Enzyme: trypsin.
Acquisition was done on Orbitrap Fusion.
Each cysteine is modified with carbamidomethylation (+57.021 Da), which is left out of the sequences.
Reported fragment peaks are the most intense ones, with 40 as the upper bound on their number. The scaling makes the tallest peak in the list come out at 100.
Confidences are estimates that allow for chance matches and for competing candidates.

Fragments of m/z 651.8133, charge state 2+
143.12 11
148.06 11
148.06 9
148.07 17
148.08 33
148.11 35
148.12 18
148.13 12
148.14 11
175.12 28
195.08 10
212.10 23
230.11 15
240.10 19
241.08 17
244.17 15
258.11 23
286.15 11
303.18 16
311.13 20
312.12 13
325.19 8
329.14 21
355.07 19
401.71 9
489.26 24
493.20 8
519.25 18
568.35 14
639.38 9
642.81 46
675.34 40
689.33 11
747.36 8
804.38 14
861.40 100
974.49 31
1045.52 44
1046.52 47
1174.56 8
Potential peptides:
* QEALGEWWQR: 99%
Modifications: none
Elemental formula: C59H83N17O17
Calculated monoisotopic mass: 1301.6153 Da
Precursor error: -2.5 ppm
Intensity explained: 63%
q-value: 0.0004
Neutral mass: 1301.612 Da
Order not fixed by the main ion series: none
Matched peaks:
y1 175.12
y2 303.18
y3 489.26
y4 675.34
y5 804.38
y6 861.40
y7 974.49
y8 1045.52
y9 1174.56
b2 258.11
b3 329.14
y2-NH3 286.15
b2-H2O 240.10
b2-NH3 241.08
b3-H2O 311.13
b3-NH3 312.12
a2 230.11
precursor-H2O++ 642.81
y8 isotope 1046.52